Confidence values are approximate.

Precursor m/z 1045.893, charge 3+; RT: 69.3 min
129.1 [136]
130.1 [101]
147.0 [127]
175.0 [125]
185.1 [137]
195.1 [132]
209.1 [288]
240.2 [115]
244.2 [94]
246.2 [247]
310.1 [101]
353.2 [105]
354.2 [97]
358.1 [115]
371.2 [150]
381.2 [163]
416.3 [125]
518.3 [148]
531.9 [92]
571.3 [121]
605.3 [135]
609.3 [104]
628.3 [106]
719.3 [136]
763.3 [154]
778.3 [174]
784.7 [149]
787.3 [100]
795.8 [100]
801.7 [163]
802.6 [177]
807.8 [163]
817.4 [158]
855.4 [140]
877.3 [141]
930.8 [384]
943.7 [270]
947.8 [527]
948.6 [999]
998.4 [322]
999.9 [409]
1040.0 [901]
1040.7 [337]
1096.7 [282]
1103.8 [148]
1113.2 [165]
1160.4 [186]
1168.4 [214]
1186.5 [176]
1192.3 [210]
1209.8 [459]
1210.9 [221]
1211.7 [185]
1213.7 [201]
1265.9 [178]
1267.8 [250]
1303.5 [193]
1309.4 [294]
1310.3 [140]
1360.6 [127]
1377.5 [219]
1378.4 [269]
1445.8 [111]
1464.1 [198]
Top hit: HATAHSLVLVDELGRGTATFDGTAIANAVVK at M+1
Match probability: 75%
Lower-ranked matches: HATAHSLVLVDELGRGTATFDGTAIAN[Deamidated]AVVK (confidence 10%)
Source protein: DNA mismatch repair protein Msh6 (Msh6, P54276)
Residues: 1201-1231
Species: Mus musculus
Observed mass: 3134.657 Da (M+1 peak)
Ions assigned (top candidate):
129.1 [136] <y1-H2O>
130.1 [101] <?>
147.0 [127] <y1>
175.0 [125] <?>
185.1 [137] <?>
195.1 [132] <?>
209.1 [288] <b2>
240.2 [115] <?>
244.2 [94] <?>
246.2 [247] <y2>
310.1 [101] <b3>
353.2 [105] <a4>
354.2 [97] <?>
358.1 [115] <?>
371.2 [150] <?>
381.2 [163] <b4>
416.3 [125] <y4>
518.3 [148] <b5>
531.9 [92] <?>
571.3 [121] <?>
605.3 [135] <b6>
609.3 [104] <?>
628.3 [106] <?>
719.3 [136] <?>
763.3 [154] <?>
778.3 [174] <?>
784.7 [149] <?>
787.3 [100] <?>
795.8 [100] <?>
801.7 [163] <?>
802.6 [177] <?>
807.8 [163] <?>
817.4 [158] <b8>
855.4 [140] <?>
877.3 [141] <?>
930.8 [384] <?>
943.7 [270] <y10>
947.8 [527] <?>
948.6 [999] <?>
998.4 [322] <?>
999.9 [409] <y30+++>
1040.0 [901] <precursor-H2O+++>
1040.7 [337] <?>
1096.7 [282] <b21++>
1103.8 [148] <?>
1113.2 [165] <?>
1160.4 [186] <?>
1168.4 [214] <?>
1186.5 [176] <?>
1192.3 [210] <?>
1209.8 [459] <?>
1210.9 [221] <?>
1211.7 [185] <?>
1213.7 [201] <?>
1265.9 [178] <y25++>
1267.8 [250] <b25++>
1303.5 [193] <b26++>
1309.4 [294] <y26++>
1310.3 [140] <?>
1360.6 [127] <b27++ or y14-NH3>
1377.5 [219] <?>
1378.4 [269] <?>
1445.8 [111] <?>
1464.1 [198] <y29++>

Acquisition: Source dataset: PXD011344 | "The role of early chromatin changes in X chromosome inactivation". The sample under study is from Mus musculus. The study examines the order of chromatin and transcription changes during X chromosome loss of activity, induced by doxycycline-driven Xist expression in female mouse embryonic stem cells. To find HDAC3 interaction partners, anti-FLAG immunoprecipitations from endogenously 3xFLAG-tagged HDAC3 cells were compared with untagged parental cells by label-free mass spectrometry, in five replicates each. Digest: trypsin. Fragment spectra were generated by HCD and measured on Orbitrap Fusion. The fragment scans are low resolution (about ±0.5 m/z).